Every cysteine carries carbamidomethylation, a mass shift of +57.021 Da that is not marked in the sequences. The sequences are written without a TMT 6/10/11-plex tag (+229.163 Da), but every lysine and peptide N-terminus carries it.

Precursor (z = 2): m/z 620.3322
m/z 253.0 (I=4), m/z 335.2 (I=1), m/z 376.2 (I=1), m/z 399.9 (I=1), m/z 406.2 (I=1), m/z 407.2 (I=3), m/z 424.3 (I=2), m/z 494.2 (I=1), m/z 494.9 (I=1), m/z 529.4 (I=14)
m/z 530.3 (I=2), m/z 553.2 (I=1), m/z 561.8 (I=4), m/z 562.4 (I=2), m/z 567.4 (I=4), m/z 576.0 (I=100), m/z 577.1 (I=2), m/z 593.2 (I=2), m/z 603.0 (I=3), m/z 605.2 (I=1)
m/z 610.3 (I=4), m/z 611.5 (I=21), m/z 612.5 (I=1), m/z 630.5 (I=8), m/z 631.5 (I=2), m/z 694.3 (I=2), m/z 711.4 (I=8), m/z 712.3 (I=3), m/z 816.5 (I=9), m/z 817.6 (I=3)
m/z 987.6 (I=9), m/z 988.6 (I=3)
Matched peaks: 253.0 [y2], 407.2 [y4-NH3], 424.3 [y4], 529.4 [b3], 530.3 [b3 isotope], 610.3 [y5], 611.5 [prec-H2O^2+], 630.5 [b4], 631.5 [b4 isotope], 711.4 [y6], 712.3 [y6 isotope], 816.5 [b5], 817.6 [b5 isotope], 987.6 [b7], 988.6 [b7 isotope]
Possible sequences: {"SLVTWGNYA": "secure"}
Elemental formula: C55[13C]4H87N12[15N]O16
Intensity explained: 43%
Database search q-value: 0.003
Observed mass: 1238.650 Da
Order not shown by the fragments: S1-V3, G6-N7, Y8-A9

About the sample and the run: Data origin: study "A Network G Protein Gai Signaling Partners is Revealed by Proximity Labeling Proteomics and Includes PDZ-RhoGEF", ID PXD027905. The sample was sourced from Homo sapiens. The protein sample was treated with trypsin for digestion. Note that the data were acquired on Orbitrap Fusion with CID fragmentation. Expect fragment mass errors of up to 0.5 m/z.